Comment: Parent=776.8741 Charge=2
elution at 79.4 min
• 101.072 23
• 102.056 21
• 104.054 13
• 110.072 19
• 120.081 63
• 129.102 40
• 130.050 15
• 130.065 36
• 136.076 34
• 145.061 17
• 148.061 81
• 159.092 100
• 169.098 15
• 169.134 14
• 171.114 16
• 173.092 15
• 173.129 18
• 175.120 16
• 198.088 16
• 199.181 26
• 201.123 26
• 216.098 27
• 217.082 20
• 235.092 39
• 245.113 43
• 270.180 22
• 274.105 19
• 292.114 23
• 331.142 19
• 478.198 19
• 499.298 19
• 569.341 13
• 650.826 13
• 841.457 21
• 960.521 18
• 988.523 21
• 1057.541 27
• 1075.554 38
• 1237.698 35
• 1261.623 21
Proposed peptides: {"ALRLDTGNFSWGSE": "99%"}
Calculated monoisotopic mass: 1551.7318 Da | Error: +1.2 ppm | Intensity explained: 56% | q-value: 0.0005 | Observed mass: 1551.734 Da | Peptide ends: one end was not made by the enzyme
Identified fragments: [(148.061, "y1"), (235.092, "y2"), (292.114, "y3"), (478.198, "y4"), (569.341, "b5"), (841.457, "b8"), (988.523, "b9"), (1075.554, "b10"), (1261.623, "b11"), (130.050, "y1-H2O"), (217.082, "y2-H2O"), (274.105, "y3-H2O"), (1057.541, "b10-H2O"), (650.826, "b12-H2O 2+"), (960.521, "a9"), (145.061, "int. GS"), (331.142, "int. SWG"), (102.056, "immonium E"), (120.081, "immonium F"), (159.092, "immonium W")]

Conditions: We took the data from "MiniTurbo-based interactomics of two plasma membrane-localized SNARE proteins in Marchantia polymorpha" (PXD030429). Organism of origin: Marchantia polymorpha. Proteins were subjected to digestion with trypsin. Recorded with HCD fragmentation (instrument: Q Exactive).